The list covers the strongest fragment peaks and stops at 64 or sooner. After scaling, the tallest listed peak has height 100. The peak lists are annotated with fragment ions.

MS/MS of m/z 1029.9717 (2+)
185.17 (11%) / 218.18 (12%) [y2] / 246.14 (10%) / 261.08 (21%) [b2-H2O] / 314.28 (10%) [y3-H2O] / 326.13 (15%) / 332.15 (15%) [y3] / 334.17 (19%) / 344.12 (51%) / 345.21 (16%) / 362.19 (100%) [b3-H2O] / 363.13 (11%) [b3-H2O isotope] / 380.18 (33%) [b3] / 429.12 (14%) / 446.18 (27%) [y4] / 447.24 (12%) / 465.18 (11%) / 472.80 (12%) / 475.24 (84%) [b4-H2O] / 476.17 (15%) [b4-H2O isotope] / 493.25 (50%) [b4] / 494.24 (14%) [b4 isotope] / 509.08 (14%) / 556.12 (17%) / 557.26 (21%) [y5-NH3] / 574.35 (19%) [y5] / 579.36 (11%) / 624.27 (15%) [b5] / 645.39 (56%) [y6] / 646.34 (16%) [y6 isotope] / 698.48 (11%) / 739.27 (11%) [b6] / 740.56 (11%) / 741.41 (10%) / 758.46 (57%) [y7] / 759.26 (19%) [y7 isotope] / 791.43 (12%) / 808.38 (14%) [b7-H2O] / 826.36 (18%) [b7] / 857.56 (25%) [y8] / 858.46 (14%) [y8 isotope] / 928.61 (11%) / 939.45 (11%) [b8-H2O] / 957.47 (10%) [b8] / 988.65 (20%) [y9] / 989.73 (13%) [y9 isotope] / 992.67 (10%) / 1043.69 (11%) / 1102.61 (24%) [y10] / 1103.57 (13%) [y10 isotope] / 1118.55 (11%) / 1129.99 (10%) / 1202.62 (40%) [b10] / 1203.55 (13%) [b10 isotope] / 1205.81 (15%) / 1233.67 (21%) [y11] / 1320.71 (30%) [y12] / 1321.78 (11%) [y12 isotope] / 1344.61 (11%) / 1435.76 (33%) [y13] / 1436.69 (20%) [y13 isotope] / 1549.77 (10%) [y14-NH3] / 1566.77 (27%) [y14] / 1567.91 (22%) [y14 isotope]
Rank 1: (+27.99)-YSTLMDSMNMVLAQNNAK 0.90
Modifications: formylation on the N-terminus | Elemental formula: C85H139N23O30S3 | Precursor error: +3.3 ppm | Cleavages seen: 14 of 17 | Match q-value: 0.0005 | Neutral mass: 2057.929 Da

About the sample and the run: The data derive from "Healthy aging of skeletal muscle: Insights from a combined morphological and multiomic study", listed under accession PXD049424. Biological source: Homo sapiens. Recorded for this sample: material: skeletal muscle biopsy; clinical group: healthy (no neuromuscular disorder); extract: whole tissue protein lysate, tryptic digest. Enzyme: trypsin. Which instrument and fragmentation? Orbitrap Fusion Lumos and HCD. Expect fragment mass errors of up to 0.5 m/z.